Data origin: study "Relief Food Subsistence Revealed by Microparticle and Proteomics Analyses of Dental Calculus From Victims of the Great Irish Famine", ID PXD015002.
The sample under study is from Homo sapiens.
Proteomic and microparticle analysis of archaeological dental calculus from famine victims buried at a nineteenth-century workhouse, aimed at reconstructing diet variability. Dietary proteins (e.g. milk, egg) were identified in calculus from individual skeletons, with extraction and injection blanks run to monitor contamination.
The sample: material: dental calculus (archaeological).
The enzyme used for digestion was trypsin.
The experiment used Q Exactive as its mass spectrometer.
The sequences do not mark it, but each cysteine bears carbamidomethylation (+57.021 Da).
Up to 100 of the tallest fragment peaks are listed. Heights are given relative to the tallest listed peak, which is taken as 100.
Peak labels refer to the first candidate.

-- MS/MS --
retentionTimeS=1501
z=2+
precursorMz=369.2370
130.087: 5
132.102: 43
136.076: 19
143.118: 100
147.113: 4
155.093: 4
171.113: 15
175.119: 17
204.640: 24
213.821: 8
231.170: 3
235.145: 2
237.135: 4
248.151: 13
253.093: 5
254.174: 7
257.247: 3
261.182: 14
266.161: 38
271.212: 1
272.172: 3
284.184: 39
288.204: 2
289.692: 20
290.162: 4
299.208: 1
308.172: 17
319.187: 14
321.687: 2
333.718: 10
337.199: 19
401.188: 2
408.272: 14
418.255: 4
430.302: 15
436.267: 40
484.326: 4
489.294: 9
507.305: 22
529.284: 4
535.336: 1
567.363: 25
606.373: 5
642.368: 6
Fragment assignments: {"132.102": "y1", "231.170": "y2", "430.302": "y4", "567.363": "y5", "284.184": "y5++", "333.718": "y6++", "171.113": "b2", "308.172": "b3", "436.267": "b4", "507.305": "b5", "606.373": "b6", "290.162": "b3-H2O", "418.255": "b4-H2O", "489.294": "b5-H2O", "143.118": "a2", "408.272": "a4", "237.135": "internal-VH", "266.161": "internal-HK", "299.208": "internal-KAV", "337.199": "internal-HKA"}
Best match: AVHKAVL, probability 99%
Mods: none | Elemental formula: C34H60N10O8 | Error: -0.2 ppm | Share of listed intensity explained: 70% | Bond coverage: 6 of 6 | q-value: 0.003 | Precursor neutral mass: 736.459 Da | Cleavage: one end was not made by the enzyme